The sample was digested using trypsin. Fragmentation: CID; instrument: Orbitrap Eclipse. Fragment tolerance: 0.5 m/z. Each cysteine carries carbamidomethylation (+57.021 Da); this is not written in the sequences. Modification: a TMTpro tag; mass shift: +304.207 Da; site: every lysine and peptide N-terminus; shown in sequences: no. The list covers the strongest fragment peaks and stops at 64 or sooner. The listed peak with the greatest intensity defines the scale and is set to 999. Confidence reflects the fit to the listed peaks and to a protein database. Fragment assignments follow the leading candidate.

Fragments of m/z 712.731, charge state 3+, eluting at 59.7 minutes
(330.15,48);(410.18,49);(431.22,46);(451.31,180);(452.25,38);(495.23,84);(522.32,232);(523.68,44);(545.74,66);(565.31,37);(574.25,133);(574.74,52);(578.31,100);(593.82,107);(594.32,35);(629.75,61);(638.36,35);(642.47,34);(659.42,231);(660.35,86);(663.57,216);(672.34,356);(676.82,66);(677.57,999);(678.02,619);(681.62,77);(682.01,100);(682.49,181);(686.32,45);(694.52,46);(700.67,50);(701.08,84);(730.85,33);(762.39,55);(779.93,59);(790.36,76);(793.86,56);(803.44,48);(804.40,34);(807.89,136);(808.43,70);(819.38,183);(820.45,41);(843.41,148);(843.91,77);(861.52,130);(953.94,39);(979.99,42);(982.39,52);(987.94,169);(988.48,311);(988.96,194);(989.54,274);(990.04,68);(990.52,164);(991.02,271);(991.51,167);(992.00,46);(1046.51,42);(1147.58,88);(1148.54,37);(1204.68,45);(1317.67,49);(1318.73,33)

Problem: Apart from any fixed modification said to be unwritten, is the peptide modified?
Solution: None to report.

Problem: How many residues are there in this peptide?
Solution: The peptide has 15 residues.

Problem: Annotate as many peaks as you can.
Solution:
| m/z | ion |
|---|---|
| 410.18 | y4++ |
| 451.31 | y1 |
| 452.25 | y1 isotope |
| 495.23 | b7++ or y6++ |
| 522.32 | y2 |
| 523.68 | b8++ |
| 545.74 | y7++ |
| 574.25 | y8++ or b9++ |
| 578.31 | b3 |
| 593.82 | b10-H2O++ |
| 638.36 | y9++ |
| 642.47 | y3-NH3 |
| 659.42 | y3 |
| 660.35 | y3 isotope |
| 779.93 | y12++ |
| 790.36 | b5 |
| 807.89 | b13++ |
| 819.38 | y4 |
| 820.45 | y4 isotope |
| 843.41 | b14++ or b6-H2O |
| 861.52 | b6 |
| 989.54 | y6 or b7 |
| 1046.51 | b8 |
| 1147.58 | y8 or b9 |
| 1204.68 | b10 |
| 1317.67 | b11 |
| 1318.73 | b11 isotope |

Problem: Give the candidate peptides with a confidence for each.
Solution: ASDVLAQGTGICHAK [99%]